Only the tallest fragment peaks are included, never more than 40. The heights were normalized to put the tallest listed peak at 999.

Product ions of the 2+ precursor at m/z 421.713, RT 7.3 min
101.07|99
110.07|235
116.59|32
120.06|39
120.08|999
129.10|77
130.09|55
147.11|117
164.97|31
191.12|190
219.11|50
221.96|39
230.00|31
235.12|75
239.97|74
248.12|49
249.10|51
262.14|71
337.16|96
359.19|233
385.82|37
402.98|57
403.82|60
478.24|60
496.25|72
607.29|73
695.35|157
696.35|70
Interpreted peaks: immonium F 120.08, immonium H 110.07, y3+ 359.19, a2+ 191.12, y6+ 695.35, y1+ 147.11, immonium Q 101.07, int AQH 337.16, y1-H2O+ 129.10, int HP 235.12, y5-NH3+ 607.29, y4+ 496.25, y2+ 262.14, y4-H2O+ 478.24, y1-NH3+ 130.09, b2+ 219.11
Peptide matches: {"FAQHPDK": 0.99}
Monoisotopic mass: 841.4083 Da
Intensity explained: 82%
Bond coverage: 6 of 6
Protein: ARS-binding factor 2, mitochondrial (ABF2, Q02486)
Residues: 135-141
Species: Saccharomyces cerevisiae
Specificity: one end was not made by the enzyme

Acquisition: Species: Saccharomyces cerevisiae. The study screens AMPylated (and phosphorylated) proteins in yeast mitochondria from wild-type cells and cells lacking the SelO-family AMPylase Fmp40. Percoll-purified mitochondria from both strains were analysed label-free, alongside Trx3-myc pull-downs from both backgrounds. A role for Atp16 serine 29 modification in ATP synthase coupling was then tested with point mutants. Experimental condition: material: mitochondria; genotype: wild type; method: Orbitrap Exploris 480, DDA positive mode. Protease used: trypsin. Fragmentation mode: HCD.